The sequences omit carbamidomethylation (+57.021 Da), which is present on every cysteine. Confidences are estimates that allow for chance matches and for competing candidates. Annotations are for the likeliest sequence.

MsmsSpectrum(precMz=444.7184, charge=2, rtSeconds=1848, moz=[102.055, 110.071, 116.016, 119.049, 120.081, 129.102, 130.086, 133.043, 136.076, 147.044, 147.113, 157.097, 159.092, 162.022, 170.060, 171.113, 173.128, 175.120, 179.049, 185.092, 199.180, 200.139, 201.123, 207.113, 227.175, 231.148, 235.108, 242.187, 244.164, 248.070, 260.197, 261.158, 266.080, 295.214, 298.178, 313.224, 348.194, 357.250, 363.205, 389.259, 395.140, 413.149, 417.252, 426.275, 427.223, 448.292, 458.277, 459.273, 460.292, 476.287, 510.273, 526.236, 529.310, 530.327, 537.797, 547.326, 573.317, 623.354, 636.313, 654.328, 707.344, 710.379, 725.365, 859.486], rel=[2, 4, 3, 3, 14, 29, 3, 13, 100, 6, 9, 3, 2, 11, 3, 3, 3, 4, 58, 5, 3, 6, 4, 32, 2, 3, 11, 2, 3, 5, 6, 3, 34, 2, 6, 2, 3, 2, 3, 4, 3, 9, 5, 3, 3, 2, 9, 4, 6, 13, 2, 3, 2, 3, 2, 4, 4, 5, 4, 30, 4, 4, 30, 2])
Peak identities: 179.049: y1, 266.080: y2, 413.149: y3, 526.236: y4, 654.328: y5, 725.365: y6, 235.108: b2, 363.205: b3, 476.287: b4, 623.354: b5, 248.070: y2-18, 395.140: y3-18, 636.313: y5-18, 458.277: b4-18, 207.113: a2, 448.292: a4, 200.139: int. AK, 242.187: int. KL, 261.158: int. LF, 313.224: int. AKL, 348.194: int. LFS, 389.259: int. KLF, 460.292: int. AKLF, 120.081: imm F, 133.043: imm C(cam), 136.076: imm Y, 459.273: b4-18+i
Candidate sequences: {"YAKLFSC": "near certain, 99%"}
Modifications: only the fixed ones
Calculated monoisotopic mass: 887.4211 Da
Bonds covered: 6 of 6
Precursor neutral mass: 887.422 Da
Specificity: one end was not made by the enzyme

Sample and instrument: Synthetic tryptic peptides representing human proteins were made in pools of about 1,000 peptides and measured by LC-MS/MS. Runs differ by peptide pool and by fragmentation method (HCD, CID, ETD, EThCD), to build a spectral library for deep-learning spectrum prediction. Recorded for this sample: run type: standard; material: synthetic tryptic peptide pool. The instrument in this experiment was Orbitrap Fusion ETD; ions were fragmented by HCD. The sample consists of synthetic peptides.